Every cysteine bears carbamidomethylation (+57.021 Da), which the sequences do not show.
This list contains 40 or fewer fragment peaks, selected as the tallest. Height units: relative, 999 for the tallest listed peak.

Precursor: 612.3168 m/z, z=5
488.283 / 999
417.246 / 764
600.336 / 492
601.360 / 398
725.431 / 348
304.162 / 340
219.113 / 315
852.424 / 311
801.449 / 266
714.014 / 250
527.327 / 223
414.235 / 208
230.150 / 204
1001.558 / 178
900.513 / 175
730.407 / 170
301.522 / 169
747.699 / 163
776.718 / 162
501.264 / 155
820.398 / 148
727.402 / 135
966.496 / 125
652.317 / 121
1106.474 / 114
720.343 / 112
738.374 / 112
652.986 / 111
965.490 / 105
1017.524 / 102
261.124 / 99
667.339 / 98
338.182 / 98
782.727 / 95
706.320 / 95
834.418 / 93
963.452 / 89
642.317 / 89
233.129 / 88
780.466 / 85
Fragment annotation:
| m/z | ion |
|---|---|
| 304.162 | y2 |
| 417.246 | y3 |
| 488.283 | y4 |
| 601.360 | y5 |
| 730.407 | y6 |
| 801.449 | y7 |
| 900.513 | y8 |
| 1001.558 | y9 |
| 501.264 | b5 |
| 600.336 | b6 |
| 852.424 | b16(2+) |
| 776.718 | b22(3+) |
| 414.235 | internal-VKGE |
Suggested sequence: SVKGEVISSTFDRPAEDHTTVAELAIER 90%
Molecular formula: C131H213N37O47
Calculated monoisotopic mass: 3056.5415 Da
Mass error: +2.0 ppm
Share of listed intensity explained: 55%
Cleavages seen: 11 of 27
Protein match: Transcription termination factor Rho (rho, A0ABY6IBZ3)
Taxon: Streptomyces peucetius
Precursor neutral mass: 3056.548 Da
Order not fixed by the main ion series: S1-E5, I7-E16, D17-T19, E27-R28

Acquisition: This sample is of Streptomyces peucetius subsp. caesius origin. The industrial Streptomyces peucetius strain G001 was engineered with aclarubicin and rhodomycin pathway genes and a dnrS deletion to produce N,N-dimethylated anthracyclines. Label-free quantitative proteomics of the engineered strain MAG304, grown in E1 medium and harvested after 2, 3 or 4 days, was used to check whether the P450 DoxA is abundant enough. Protease for the digest: trypsin. Spectra were acquired by HCD fragmentation; the instrument was Q Exactive HF.